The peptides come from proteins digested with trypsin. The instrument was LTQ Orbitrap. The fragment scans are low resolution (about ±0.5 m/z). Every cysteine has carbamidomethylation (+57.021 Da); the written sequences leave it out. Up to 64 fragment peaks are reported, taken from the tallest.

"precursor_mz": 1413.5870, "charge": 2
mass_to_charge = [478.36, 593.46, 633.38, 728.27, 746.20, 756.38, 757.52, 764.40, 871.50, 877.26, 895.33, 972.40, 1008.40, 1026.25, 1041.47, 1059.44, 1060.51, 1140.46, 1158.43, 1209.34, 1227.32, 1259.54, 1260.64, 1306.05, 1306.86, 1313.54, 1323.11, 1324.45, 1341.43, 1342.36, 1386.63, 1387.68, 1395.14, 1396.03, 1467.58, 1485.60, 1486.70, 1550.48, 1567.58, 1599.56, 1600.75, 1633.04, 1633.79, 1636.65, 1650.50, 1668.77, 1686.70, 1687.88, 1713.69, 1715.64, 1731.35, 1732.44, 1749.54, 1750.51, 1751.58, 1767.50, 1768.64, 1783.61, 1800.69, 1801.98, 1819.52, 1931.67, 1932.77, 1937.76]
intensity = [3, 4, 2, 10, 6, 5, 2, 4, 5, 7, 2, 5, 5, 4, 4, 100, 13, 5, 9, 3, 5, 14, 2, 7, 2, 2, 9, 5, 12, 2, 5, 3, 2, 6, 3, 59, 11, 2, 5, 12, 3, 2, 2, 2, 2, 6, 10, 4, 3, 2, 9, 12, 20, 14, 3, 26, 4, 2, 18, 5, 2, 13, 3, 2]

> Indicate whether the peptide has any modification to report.
Nope.

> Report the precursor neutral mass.
Subtract 1.00728 from the m/z and multiply the result by 2: 2825.159 Da.

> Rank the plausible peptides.
EAGYETIMMNSNPETVSTDYDTSDR (almost certain)

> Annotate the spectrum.
m/z 478.36: y4
m/z 593.46: y5
m/z 756.38: y6
m/z 871.50: y7
m/z 972.40: y8
m/z 1059.44: y9
m/z 1158.43: y10
m/z 1259.54: y11
m/z 1485.60: y13
m/z 1599.56: y14
m/z 1686.70: y15
m/z 1800.69: y16
m/z 1931.67: y17
m/z 764.40: b7
m/z 895.33: b8
m/z 1026.25: b9
m/z 1227.32: b11
m/z 1341.43: b12
m/z 1567.58: b14
m/z 1767.50: b16
m/z 1041.47: y9-18
m/z 1467.58: y13-18
m/z 1783.61: y16-17
m/z 633.38: b6-18
m/z 746.20: b7-18
m/z 877.26: b8-18
m/z 1008.40: b9-18
m/z 1209.34: b11-18
m/z 1324.45: b12-17
m/z 1550.48: b14-17
m/z 1650.50: b15-18
m/z 1749.54: b16-18
m/z 1937.76: b18-18
m/z 757.52: y6 M+1
m/z 1060.51: y9 M+1
m/z 1260.64: y11 M+1
m/z 1342.36: b12 M+1
m/z 1486.70: y13 M+1
m/z 1600.75: y14 M+1
m/z 1687.88: y15 M+1
m/z 1750.51: b16-18 M+1
m/z 1768.64: b16 M+1
m/z 1932.77: y17 M+1

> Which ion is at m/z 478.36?
It is y4 at m/z 478.36: the last 4 residues (TSDR), charge 1+.